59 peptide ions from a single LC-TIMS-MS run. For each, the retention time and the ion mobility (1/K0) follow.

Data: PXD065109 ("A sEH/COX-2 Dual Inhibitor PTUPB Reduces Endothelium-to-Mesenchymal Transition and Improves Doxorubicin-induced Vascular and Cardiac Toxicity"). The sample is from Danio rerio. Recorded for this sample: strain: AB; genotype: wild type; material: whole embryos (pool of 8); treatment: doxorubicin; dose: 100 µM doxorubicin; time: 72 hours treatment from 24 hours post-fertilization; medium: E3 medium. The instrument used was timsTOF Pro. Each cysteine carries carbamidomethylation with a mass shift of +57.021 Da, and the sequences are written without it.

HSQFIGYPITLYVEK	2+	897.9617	68.4	1.092
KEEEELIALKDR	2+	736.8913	69.8	1.016
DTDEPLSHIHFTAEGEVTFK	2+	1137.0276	68.7	1.186
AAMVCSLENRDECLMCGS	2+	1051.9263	63.1	1.142
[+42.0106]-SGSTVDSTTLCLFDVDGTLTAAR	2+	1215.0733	65.8	1.290
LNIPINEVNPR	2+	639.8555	66.9	0.896
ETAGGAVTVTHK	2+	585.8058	19.7	0.901
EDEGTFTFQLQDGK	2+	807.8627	64.2	0.998
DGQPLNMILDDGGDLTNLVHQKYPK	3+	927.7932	69.4	1.012
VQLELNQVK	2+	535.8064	62.6	0.848
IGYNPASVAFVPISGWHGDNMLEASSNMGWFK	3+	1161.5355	68.9	1.085
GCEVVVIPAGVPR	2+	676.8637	66.9	0.912
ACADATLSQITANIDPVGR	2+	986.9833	66.9	1.119
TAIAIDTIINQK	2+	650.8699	67.1	0.920
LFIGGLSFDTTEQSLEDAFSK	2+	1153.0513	67.9	1.247
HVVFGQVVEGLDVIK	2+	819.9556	69.3	1.079
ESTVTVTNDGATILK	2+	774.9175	60.0	1.024
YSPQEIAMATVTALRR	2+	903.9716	68.8	1.177
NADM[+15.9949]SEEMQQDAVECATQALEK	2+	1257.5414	59.3	1.263
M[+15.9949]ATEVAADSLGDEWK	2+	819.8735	61.5	1.008
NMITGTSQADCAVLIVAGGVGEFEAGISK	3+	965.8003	67.6	1.186
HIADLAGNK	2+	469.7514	21.4	0.788
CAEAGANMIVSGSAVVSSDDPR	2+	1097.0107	59.1	1.146
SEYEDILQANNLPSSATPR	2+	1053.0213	63.1	1.146
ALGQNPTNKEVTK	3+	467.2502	20.7	0.721
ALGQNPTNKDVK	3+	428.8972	19.9	0.715
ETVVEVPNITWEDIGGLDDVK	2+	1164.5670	67.4	1.222
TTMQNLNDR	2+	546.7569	22.1	0.830
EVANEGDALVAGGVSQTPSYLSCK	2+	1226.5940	60.2	1.224
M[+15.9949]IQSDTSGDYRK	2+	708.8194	18.9	0.934
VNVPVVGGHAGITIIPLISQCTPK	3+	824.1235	68.4	1.109
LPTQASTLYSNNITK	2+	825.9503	60.0	1.044
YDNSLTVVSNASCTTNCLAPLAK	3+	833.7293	66.6	1.011
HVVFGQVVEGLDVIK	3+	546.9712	69.4	0.851
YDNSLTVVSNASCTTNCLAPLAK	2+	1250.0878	66.6	1.271
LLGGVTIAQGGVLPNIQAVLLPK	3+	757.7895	68.1	0.975
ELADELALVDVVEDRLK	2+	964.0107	68.8	1.239
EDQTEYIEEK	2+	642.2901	53.6	0.909
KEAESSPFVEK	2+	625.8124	23.7	0.880
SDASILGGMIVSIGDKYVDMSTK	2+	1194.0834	68.9	1.419
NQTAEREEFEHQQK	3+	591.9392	19.3	0.835
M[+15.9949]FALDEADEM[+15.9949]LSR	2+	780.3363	64.2	0.979
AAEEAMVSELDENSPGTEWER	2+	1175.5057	63.7	1.183
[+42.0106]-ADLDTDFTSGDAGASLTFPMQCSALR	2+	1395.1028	65.0	1.321
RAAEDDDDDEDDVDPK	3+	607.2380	20.0	0.797
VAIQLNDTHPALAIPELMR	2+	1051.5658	68.7	1.228
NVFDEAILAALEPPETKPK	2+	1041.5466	69.4	1.252
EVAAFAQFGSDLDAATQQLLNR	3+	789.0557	67.7	0.975
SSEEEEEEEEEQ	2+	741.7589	18.6	0.919
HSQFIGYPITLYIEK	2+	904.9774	68.7	1.065
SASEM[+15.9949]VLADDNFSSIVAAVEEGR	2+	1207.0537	67.4	1.240
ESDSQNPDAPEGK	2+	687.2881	17.4	0.878
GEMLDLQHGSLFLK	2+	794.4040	68.5	1.042
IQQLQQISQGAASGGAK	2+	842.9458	56.1	1.029
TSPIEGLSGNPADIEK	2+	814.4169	61.2	0.998
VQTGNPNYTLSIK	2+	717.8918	60.1	0.984
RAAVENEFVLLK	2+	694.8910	68.6	0.999
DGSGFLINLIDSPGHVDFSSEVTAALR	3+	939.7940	68.4	0.973
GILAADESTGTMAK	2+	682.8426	61.5	0.927